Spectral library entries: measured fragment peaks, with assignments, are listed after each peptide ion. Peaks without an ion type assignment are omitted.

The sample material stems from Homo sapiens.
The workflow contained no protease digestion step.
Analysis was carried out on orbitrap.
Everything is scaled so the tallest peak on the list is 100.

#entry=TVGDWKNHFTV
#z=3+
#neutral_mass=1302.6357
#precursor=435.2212
Mass height assignment
110.072 4 imm. H
118.087 5 y(1)
120.081 35 imm. F
157.097 2 VG internal
159.092 27 imm. W
173.057 2 GD internal
173.129 100 a(2)
201.124 12 b(2)
219.134 16 y(2)
221.129 4 FT-CO internal
249.124 6 FT internal
252.110 7 NH internal
272.124 2 VGD internal
285.135 2 HF internal
315.182 2 WK internal
457.237 3 y(7)-H2O++
457.729 2 y(7)-NH3++
466.244 6 y(7)++
500.229 2 NHFT internal
503.260 2 y(4)
527.274 3 KNHF internal
552.270 6 y(9)++
566.284 3 WKNH internal
617.303 2 y(5)
745.401 5 y(6)
931.481 2 y(7)
1067.512 3 b(9)-H2O
1085.516 7 b(9)
//
How sure: 99%